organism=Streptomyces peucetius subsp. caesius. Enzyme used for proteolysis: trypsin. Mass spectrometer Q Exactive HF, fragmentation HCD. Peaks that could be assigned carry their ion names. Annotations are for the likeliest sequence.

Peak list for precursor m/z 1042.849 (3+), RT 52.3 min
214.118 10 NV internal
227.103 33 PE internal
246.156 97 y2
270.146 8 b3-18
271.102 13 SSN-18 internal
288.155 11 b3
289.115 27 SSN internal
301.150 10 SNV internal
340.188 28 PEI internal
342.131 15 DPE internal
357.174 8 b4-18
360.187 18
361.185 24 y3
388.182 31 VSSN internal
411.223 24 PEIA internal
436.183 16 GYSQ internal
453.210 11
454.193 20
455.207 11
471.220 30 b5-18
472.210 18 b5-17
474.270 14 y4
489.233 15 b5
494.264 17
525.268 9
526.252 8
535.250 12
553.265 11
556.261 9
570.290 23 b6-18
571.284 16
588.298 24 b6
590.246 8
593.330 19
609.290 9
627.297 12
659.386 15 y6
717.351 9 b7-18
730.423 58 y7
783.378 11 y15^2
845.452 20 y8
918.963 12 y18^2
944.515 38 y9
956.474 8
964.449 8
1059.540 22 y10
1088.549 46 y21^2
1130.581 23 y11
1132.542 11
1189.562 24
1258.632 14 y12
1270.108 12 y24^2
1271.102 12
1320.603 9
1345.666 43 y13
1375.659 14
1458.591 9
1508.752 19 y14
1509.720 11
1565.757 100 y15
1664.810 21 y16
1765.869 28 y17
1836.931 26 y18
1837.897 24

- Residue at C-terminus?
  Residue: arginine (R).

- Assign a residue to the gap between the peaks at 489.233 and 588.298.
  Observed 99.065, residue mass 99.068, matched to valine (V).

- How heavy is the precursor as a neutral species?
  Mass (neutral) 3125.525 Da, computed as (m/z − 1.00728) × 3.

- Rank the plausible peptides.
  TVSSNVFTDPEIATVGYSQADVDAGKIDAR, confident

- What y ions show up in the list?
  y2, y3, y4, y6, y7, y8, y9, y10, y11, y12, y13, y14, y15, y16, y17, y18, y21 and y24.

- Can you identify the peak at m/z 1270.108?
  m/z 1270.108 is y24^2: the last 24 residues (FTDPEIATVGYSQADVDAGKIDAR), charge 2+.